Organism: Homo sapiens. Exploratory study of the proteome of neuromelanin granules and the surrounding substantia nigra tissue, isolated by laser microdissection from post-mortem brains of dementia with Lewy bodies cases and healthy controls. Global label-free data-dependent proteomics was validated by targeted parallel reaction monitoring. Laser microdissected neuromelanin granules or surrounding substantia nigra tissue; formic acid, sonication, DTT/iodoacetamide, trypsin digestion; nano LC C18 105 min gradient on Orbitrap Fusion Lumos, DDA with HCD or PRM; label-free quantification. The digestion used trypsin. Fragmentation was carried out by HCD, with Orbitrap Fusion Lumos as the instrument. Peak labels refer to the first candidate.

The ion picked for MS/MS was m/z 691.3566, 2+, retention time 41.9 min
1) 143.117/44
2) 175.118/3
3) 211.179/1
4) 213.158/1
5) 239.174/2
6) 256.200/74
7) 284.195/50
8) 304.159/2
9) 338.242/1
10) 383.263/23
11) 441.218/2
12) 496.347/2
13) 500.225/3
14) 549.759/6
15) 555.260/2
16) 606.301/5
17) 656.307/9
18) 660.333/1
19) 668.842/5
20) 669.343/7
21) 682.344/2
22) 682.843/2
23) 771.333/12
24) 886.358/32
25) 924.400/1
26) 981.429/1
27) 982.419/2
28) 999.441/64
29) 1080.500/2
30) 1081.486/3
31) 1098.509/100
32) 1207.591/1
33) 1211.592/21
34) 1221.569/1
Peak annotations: {"175.118": "y1", "304.159": "y2", "441.218": "y3", "555.260": "y4", "656.307": "y5", "771.333": "y6", "886.358": "y7", "999.441": "y8", "500.225": "y8 2+", "1098.509": "y9", "549.759": "y9 2+", "1211.592": "y10", "606.301": "y10 2+", "284.195": "b2", "383.263": "b3", "496.347": "b4", "1207.591": "b10", "981.429": "y8-H2O", "982.419": "y8-NH3", "1080.500": "y9-H2O", "1081.486": "y9-NH3", "143.117": "a1", "256.200": "a2", "682.344": "p-H2O 2+", "682.843": "p-NH3 2+", "213.158": "int(LV)"}
Top hit: (cam)-ILVLDDTNHER, 70%